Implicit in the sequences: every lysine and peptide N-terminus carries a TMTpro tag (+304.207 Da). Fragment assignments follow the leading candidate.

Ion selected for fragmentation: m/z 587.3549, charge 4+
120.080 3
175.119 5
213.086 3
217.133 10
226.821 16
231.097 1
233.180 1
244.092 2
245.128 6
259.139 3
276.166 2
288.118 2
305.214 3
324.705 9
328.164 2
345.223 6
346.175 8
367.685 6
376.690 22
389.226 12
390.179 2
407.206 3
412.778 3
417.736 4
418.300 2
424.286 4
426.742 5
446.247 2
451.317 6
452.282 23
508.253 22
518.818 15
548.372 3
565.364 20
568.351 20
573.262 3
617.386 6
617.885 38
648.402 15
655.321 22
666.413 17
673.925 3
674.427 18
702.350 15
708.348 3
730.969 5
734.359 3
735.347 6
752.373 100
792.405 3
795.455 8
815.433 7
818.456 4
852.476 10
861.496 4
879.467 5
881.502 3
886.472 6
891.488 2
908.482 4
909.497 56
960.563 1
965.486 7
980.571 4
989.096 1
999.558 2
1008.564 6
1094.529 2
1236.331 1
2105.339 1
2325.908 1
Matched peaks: 175.119 is y1 +R | 345.223 is y3 +GL | 702.350 is y7 | 815.433 is y8 +L | 886.472 is y9 +A | 999.558 is y10 +L | 412.778 is b2^2 +SK | 518.818 is b4^2 +PD | 568.351 is b5^2 +V | 617.885 is b6^2 +V | 674.427 is b7^2 +L | 730.969 is b8^2 +L | 305.214 is intact tag
Proposed sequence: SKPDVVLLALGANDGLR (near certain, 99%)
Share of listed intensity explained: 22%
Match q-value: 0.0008
From protein: Lipase/acylhydrolase domain protein (Bd0340, Q6MQW3)
Residues: 82-98
Likely interfering peptide: FLTEGGVPFTMTR, charge 3, m/z 587.32; its peaks: 276.166 is y2 | 407.206 is y3 | 508.253 is y4 | 565.364 is b2 | 655.321 is y5 | 666.413 is b3 | 752.373 is y6 | 795.455 is b4 | 852.476 is b5 | 909.497 is b6 | 965.486 is y9 | 1008.564 is b7 | 1094.529 is y10

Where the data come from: This sample is of Bdellovibrio bacteriovorus HD100 origin. Sample details: strain: HD100 and K-12 MG1655; material: cell pellet; genotype: wild type; medium: Ca/HEPES buffer. Digested with trypsin. Instrument for these spectra: Orbitrap Fusion Lumos.